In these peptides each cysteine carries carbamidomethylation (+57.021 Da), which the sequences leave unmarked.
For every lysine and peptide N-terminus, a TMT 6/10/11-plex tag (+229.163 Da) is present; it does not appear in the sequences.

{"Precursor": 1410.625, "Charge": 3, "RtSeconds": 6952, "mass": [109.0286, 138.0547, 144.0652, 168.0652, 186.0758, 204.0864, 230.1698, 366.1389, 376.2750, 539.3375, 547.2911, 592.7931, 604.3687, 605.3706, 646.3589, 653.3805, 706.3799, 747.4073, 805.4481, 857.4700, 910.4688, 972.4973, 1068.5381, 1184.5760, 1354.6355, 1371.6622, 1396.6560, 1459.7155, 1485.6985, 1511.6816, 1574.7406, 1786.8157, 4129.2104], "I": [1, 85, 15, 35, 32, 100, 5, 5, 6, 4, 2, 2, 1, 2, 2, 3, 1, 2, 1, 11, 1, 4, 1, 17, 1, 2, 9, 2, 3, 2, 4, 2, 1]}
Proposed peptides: unassigned

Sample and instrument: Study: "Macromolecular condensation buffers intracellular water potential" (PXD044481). The origin of the sample is Mus musculus. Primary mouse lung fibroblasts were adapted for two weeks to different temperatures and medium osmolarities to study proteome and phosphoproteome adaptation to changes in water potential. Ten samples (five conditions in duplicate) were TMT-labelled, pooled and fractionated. Recorded for this sample: material: primary lung fibroblasts; tmt channels: control, hypoosmotic, hyperosmotic, low temperature, high temperature (duplicates) mixed in one run. The sample was digested using trypsin. Spectra were recorded on Q Exactive using HCD fragmentation.